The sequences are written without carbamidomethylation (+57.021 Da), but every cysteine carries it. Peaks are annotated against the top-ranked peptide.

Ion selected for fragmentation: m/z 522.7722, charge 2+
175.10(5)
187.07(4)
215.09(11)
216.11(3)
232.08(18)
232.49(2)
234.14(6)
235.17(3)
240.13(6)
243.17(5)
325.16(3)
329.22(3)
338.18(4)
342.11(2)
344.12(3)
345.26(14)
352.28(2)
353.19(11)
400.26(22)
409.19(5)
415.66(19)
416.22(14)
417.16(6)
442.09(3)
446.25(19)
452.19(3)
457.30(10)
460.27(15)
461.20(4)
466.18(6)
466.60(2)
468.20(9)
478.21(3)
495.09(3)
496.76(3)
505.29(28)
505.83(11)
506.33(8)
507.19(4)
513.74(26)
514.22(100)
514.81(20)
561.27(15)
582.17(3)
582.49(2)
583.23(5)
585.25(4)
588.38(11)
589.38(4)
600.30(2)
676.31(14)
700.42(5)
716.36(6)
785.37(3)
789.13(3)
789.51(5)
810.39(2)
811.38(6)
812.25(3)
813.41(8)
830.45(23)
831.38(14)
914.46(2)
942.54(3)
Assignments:
175.10 → y1 +R
232.08 → y2 +G
345.26 → y3 +I
460.27 → y4 +D
588.38 → y5 +Q
716.36 → y6 +Q
830.45 → y7 +N
415.66 → y7(2+)
215.09 → b2 +LT
329.22 → b3 +N
457.30 → b4 +Q
585.25 → b5 +Q
700.42 → b6 +D
813.41 → b7 +I
914.46 → y8-17
514.22 → precursor-18(2+)
461.20 → y4 iso1
589.38 → y5 iso1
831.38 → y7 iso1
Proposed peptide: LTNQQDIGR
Reliability: very strong, 99%
Formula: C42H73N15O16; Error: -5.9 ppm; Share of listed intensity explained: 47%; Backbone bonds with an ion: 7 of 8; Protein: Dynein heavy chain (AB1Y20_010554, A0AB34ISL0); Location: 2720-2728

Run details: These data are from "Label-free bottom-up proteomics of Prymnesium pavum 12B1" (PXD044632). The sample originates from Prymnesium parvum. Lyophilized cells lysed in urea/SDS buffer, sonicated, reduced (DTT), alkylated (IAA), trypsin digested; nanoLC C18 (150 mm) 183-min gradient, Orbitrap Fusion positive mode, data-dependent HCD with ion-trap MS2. Proteolytic enzyme: trypsin. These are CID spectra acquired on Orbitrap Fusion. Fragment tolerance: 0.5 m/z.